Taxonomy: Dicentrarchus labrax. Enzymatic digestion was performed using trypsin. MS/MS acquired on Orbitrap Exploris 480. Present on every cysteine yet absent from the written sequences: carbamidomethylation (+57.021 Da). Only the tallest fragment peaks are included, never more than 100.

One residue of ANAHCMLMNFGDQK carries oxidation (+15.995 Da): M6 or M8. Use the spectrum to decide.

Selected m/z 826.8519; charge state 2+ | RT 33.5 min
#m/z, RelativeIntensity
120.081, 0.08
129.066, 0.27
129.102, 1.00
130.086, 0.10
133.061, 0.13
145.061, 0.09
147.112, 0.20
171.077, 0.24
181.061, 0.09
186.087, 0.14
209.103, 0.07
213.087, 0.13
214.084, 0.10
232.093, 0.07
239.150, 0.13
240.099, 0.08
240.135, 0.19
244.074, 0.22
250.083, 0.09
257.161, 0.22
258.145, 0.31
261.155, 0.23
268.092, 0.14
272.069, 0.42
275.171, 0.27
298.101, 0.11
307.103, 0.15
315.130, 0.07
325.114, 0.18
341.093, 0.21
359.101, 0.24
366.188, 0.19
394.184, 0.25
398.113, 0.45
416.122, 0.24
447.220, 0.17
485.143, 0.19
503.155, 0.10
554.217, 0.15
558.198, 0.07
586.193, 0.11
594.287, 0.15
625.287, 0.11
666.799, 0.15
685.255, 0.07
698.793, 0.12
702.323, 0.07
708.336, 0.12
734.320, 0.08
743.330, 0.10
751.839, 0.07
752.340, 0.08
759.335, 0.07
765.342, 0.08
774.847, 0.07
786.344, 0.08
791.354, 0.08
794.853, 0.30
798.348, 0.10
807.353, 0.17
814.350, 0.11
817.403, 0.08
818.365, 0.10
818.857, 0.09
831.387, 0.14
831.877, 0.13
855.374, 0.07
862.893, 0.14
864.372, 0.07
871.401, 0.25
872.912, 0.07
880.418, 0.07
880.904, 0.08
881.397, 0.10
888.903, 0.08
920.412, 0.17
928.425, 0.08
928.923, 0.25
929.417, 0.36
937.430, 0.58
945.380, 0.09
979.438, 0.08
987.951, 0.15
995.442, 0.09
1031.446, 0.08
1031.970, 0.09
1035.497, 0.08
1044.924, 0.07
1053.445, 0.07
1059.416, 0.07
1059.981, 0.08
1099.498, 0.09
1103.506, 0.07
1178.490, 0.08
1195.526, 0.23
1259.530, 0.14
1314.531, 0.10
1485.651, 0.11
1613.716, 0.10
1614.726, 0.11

The modification is on M8: ANAHCMLM[+15.9949]NFGDQK. The signal assigned to b6 at 685.255, b7 at 798.348 and y7 at 855.374 is compatible with M8 and not with M6.

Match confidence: very high, 99%
Peak annotations:
120.081,immonium F
129.102,y1-H2O
130.086,y1-NH3
147.112,y1
186.087,b2
240.099,b3-NH3
257.161,y2-H2O
258.145,y2-NH3
275.171,y2
366.188,a4
394.184,b4
447.220,y4
554.217,b5
594.287,y5
666.799,y11-CH4SO++
685.255,b6
698.793,y11++
708.336,y6
734.320,y12++
794.853,precursor-CH4SO++
798.348,b7
855.374,y7
945.380,b8
1035.497,y9-CH4SO
1059.416,b9
1099.498,y9
1195.526,y10-CH4SO
1259.530,y10
1314.531,b12-CH4SO